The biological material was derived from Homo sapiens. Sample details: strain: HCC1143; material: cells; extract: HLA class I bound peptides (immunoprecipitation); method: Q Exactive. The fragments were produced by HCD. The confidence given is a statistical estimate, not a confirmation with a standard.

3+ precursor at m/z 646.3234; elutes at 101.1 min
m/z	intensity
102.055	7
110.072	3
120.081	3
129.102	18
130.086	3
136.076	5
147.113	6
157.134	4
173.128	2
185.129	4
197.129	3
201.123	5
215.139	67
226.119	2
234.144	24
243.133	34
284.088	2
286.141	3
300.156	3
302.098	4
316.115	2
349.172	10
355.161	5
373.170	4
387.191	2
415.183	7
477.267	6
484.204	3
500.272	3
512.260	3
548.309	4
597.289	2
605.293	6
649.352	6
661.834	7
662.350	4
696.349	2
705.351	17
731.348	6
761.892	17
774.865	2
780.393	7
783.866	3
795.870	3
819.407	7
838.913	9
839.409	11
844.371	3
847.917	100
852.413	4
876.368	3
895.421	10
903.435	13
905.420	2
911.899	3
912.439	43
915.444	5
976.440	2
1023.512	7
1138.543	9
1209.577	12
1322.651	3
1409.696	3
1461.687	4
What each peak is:
- 102.06: Imm-E
- 129.10: y1-H2O
- 130.09: y1-NH3
- 147.11: y1
- 157.13: internal LA-CO
- 173.13: internal LS-CO
- 185.13: internal LA
- 201.12: internal LS
- 215.14: a2
- 234.14: y2
- 243.13: b2
- 284.09: internal EGD-H2O
- 286.14: internal GDL
- 300.16: b3
- 302.10: internal EGD
- 349.17: y3
- 373.17: internal GDLS
- 387.19: a4
- 415.18: b4
- 477.27: y4
- 512.26: y9^2
- 548.31: y5
- 597.29: b6-H2O
- 605.29: y11^2
- 649.35: y6
- 661.83: y12^2
- 696.35: y13-H2O^2
- 705.35: y13^2
- 761.89: y14^2
- 780.39: y7
- 819.41: y15^2
- 838.91: y16-H2O^2
- 839.41: y16-NH3^2
- 847.92: y16^2
- 852.41: b16^2
- 895.42: y8
- 903.44: y17-H2O^2
- 912.44: y17^2
- 1023.51: y9
- 1138.54: y10
- 1209.58: y11
- 1322.65: y12
- 1409.70: y13
Peptide matches:
  LEGDLSLADKDMTAKDSK (confidence 99%)
Molecular formula: C80H137N21O32S
Theoretical neutral mass: 1935.9459 Da
Precursor mass error: +1.3 ppm
Share of listed intensity explained: 88%
Bonds covered: 17 of 17
Protein: Protein AHNAK2 (AHNAK2, Q8IVF2)
Organism: Homo sapiens
Neutral mass: 1935.948 Da